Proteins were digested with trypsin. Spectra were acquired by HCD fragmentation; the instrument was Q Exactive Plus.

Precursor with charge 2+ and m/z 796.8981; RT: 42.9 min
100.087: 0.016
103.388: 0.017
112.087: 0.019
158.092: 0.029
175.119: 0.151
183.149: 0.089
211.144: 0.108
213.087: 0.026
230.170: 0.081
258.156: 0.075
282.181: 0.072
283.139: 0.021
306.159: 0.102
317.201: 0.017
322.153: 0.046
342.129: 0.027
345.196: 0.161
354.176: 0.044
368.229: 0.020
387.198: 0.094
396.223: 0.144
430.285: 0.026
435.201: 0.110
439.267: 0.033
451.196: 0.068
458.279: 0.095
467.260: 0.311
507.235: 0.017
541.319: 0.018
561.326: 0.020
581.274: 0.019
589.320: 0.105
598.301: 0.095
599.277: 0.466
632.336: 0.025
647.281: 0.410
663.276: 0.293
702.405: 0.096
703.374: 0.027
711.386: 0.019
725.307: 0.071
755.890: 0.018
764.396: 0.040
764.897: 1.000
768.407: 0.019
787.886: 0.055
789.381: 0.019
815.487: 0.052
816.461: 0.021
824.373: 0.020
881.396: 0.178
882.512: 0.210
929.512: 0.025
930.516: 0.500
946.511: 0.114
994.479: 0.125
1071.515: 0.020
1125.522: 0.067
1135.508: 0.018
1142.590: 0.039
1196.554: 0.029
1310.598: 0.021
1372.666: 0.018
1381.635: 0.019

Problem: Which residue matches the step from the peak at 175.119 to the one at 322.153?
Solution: Between the peaks lies a gap of 147.034, matching methionine (M) with oxidation, for which the residue mass is 147.035.

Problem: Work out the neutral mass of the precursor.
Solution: It comes to 1591.782 Da, via (m/z − 1.00728) × 2.

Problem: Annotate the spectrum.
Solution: 112.087 [imm. R-NH3], 158.092 [y1-NH3], 175.119 [y1], 230.170 [intact tag], 258.156 [y2-CH4SO], 317.201 [a1], 322.153 [y2], 342.129 [int. PDE], 345.196 [b1], 387.198 [y3-CH4SO], 430.285 [a2], 451.196 [y3], 458.279 [b2], 561.326 [a3], 589.320 [b3], 599.277 [y5-CH4SO], 663.276 [y5], 702.405 [b4], 764.897 [parent-CH4SO(2+)], 787.886 [parent-H2O(2+)], 815.487 [b5], 930.516 [b6], 1071.515 [y9-CH4SO], 1135.508 [y9], 1142.590 [b8]

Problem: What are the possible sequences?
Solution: (tmt)-DLMILDPDEM(ox)R
Est. probability: 99%
Competing matches: none found

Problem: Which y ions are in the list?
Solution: y1, y2, y3, y5 and y9.